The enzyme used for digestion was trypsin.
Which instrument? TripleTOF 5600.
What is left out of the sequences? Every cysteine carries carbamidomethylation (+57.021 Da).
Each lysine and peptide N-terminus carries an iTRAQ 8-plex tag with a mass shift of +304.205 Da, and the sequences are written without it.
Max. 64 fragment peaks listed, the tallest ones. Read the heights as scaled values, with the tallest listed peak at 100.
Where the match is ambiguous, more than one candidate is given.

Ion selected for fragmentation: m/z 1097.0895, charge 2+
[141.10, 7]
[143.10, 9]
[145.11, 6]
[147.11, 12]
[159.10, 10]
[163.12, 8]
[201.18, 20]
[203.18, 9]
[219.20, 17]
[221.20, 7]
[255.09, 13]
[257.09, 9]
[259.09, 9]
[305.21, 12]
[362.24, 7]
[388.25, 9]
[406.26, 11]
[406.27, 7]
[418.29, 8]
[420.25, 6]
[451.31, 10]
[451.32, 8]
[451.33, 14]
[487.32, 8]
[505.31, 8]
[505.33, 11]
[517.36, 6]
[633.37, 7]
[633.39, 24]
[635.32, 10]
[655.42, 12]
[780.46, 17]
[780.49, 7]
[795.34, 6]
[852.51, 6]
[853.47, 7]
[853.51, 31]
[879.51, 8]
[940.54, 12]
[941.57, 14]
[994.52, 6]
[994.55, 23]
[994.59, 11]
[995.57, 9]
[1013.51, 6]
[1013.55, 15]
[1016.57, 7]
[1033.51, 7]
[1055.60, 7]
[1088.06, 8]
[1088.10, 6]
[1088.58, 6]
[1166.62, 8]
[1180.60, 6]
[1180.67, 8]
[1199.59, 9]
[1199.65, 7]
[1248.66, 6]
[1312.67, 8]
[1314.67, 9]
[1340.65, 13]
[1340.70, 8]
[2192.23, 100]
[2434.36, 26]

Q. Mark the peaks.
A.
853.51 y5
633.39 b3
994.55 b6
780.46 b4
1013.55 y6
1340.65 b8
655.42 y3
406.26 b1
505.33 b2
1314.67 y8
1312.67 a8
451.32 y1
487.32 b2-18
879.51 b5
1088.10 precursor-18(2+)
1088.58 precursor-17(2+)

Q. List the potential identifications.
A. TVQFVDWCPTGFK [99%]

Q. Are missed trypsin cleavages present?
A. None present.